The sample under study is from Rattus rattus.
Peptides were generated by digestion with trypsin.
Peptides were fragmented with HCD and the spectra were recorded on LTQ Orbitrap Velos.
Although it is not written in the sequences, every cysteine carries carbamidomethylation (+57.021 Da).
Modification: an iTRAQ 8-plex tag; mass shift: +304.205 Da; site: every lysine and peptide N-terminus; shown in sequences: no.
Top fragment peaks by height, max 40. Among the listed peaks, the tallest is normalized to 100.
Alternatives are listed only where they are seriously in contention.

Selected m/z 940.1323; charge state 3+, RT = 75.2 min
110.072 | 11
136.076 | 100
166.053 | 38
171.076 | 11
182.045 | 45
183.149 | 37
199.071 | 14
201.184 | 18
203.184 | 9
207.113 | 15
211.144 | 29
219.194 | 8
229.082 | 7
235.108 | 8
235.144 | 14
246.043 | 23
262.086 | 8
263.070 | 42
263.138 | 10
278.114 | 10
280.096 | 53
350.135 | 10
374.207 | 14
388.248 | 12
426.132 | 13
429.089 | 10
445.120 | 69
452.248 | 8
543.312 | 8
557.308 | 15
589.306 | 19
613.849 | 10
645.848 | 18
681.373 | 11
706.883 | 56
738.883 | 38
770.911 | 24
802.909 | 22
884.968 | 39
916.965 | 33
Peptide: M(ox)HLRDGFLADQLDPIYVAYNM(ox) (90%)
PTMs: oxidation on M1 and oxidation on M21; Molecular formula: C119[13C]7H192N31[15N]O37S2; Theoretical neutral mass: 2817.3773 Da; Explained intensity: 59%; Backbone bonds with an ion: 9 of 20; Residues the ladder does not order: L3-L8, L12-D13, P14-Y19
Identified fragments:
110.072 | 11 = immonium H
136.076 | 100 = immonium Y
166.053 | 38 = y1
171.076 | 11 = ?
182.045 | 45 = ?
183.149 | 37 = internal PI-CO
199.071 | 14 = ?
201.184 | 18 = ?
203.184 | 9 = ?
207.113 | 15 = internal AY-CO
211.144 | 29 = internal PI
219.194 | 8 = ?
229.082 | 7 = ?
235.108 | 8 = internal AY
235.144 | 14 = internal YV-CO
246.043 | 23 = ?
262.086 | 8 = y2-H2O
263.070 | 42 = y2-NH3
263.138 | 10 = internal YV
278.114 | 10 = internal YN
280.096 | 53 = y2
350.135 | 10 = ?
374.207 | 14 = internal PIY
388.248 | 12 = ?
426.132 | 13 = y3-NH3
429.089 | 10 = ?
445.120 | 69 = ?
452.248 | 8 = b1
543.312 | 8 = ?
557.308 | 15 = ?
589.306 | 19 = b2
613.849 | 10 = ?
645.848 | 18 = b8^2
681.373 | 11 = b9^2
706.883 | 56 = ?
738.883 | 38 = b10^2
770.911 | 24 = ?
802.909 | 22 = b11^2
884.968 | 39 = ?
916.965 | 33 = b13^2